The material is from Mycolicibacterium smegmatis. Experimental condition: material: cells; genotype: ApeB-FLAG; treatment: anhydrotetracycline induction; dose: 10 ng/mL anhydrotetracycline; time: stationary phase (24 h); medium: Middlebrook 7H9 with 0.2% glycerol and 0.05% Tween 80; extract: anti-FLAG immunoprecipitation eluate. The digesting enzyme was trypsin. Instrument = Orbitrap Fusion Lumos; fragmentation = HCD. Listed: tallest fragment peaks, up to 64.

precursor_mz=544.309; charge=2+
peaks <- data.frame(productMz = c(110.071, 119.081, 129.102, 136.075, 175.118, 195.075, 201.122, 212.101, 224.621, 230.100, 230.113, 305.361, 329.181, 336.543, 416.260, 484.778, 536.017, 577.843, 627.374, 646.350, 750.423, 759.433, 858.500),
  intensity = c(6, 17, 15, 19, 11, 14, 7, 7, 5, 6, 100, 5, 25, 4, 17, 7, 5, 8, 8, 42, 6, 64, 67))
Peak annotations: y1 (175.118) | y4 (416.260) | y6 (646.350) | y7 (759.433) | y8 (858.500) | b2 (230.113) | b3 (329.181) | y9-H2O(2+) (484.778) | b2-H2O (212.101)
Candidate sequences:
1. TQVITEGIAR (0.99)
Calculated mass: 1086.6033 Da
Backbone bonds with an ion: 5 of 9
Order not fixed by the main ion series: T1-Q2, T5-E6, G7-A9